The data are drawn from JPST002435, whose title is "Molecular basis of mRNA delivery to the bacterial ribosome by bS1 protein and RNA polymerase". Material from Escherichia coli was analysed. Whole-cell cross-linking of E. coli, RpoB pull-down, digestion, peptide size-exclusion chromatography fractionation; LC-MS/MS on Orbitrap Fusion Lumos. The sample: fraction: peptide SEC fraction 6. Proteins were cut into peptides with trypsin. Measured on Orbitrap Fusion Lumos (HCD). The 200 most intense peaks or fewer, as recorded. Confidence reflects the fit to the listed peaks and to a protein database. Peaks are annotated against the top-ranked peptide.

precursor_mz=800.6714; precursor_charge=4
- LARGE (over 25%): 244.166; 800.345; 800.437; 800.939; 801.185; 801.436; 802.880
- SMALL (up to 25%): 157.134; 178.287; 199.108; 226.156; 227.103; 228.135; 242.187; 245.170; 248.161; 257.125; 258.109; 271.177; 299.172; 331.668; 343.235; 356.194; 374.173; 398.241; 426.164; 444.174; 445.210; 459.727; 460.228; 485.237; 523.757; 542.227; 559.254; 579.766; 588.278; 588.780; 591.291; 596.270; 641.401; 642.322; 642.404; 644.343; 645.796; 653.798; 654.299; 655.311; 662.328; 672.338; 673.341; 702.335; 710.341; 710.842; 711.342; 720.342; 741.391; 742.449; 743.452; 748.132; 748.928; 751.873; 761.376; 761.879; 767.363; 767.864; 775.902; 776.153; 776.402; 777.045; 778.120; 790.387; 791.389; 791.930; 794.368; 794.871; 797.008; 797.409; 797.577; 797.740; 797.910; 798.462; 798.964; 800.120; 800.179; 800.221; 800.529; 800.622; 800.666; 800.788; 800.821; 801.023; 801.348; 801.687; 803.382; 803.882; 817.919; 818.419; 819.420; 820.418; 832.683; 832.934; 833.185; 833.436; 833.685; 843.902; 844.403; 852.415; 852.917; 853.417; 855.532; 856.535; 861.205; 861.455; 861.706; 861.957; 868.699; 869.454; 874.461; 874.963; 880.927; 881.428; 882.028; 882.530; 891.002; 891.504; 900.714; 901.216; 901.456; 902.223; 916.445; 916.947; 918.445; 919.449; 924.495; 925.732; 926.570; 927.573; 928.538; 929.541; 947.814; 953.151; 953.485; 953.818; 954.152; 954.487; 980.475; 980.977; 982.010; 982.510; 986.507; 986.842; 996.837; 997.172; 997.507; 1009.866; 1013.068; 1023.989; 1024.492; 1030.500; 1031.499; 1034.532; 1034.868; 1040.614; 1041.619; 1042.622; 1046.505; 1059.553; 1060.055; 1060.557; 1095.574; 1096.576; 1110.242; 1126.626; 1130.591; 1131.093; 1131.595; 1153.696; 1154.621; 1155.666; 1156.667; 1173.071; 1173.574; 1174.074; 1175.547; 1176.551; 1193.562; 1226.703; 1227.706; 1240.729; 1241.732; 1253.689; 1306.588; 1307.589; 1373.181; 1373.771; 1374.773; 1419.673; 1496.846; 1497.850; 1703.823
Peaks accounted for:
y(2)-H2O	226.156
internal-LN	228.135
y(2)	244.166
y(2) isotope	245.170
internal-QQ	257.125
internal-QE	258.109
internal-LNA	299.172
b(7)^2+	331.668
y(3)	343.235
internal-VGAQ	356.194
internal-EML	374.173
internal-LNAV	398.241
b(9)^2+	459.727
b(9)^2+ isotope	460.228
b(10)^2+	523.757
b(11)-NH3^2+	579.766
b(11)^2+	588.278
b(11)^2+ isotope	588.780
b(6)	591.291
y(6)	641.401
y(6) isotope	642.404
b(12)^2+	653.798
b(12)^2+ isotope	654.299
b(7)	662.328
b(13)^2+	710.341
b(13)^2+ isotope	710.842
b(13)^2+ 2nd isotope	711.342
y(7)	742.449
y(7) isotope	743.452
y(15)^2+	748.928
b(14)^2+	767.363
b(14)^2+ isotope	767.864
b(8)	790.387
b(8) isotope	791.389
b(15)-NH3^2+	794.368
b(15)-NH3^2+ isotope	794.871
y(16)^2+	798.462
y(16)^2+ isotope	798.964
precursor^4+	800.666
b(15)^2+	802.880
b(15)^2+ isotope	803.382
b(15)^2+ 2nd isotope	803.882
b(16)-NH3^2+	843.902
b(16)-NH3^2+ isotope	844.403
b(16)^2+	852.415
b(16)^2+ isotope	852.917
b(16)^2+ 2nd isotope	853.417
y(8)	855.532
y(8) isotope	856.535
b(17)^2+	880.927
b(17)^2+ isotope	881.428
y(18)^2+	891.002
y(18)^2+ isotope	891.504
b(18)^2+	916.445
b(18)^2+ isotope	916.947
b(9)	918.445
b(9) isotope	919.449
y(9)	926.570
y(9) isotope	927.573
b(19)^2+	980.475
b(19)^2+ isotope	980.977
y(20)^2+	1013.068
b(20)^2+	1023.989
b(20)^2+ isotope	1024.492
y(10)	1040.614
y(10) isotope	1041.619
y(10) 2nd isotope	1042.622
b(10)	1046.505
y(11)	1153.696
b(23)^2+	1173.071
b(23)^2+ isotope	1173.574
b(23)^2+ 2nd isotope	1174.074
b(11)	1175.547
b(11) isotope	1176.551
y(12)	1240.729
y(12) isotope	1241.732
b(12)	1306.588
b(12) isotope	1307.589
b(13)	1419.673
y(15)	1496.846
y(15) isotope	1497.850
b(16)	1703.823
Proposed sequence: HIGPDAAQQQEMLNAVGAQSLNALTGQIVPK
Confidence: confident, 99%
Next best: none
Intensity explained: 37%
Bonds covered: 22 of 30
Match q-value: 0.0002
Order taken from the database: H1-A6, G26-I28, P30-K31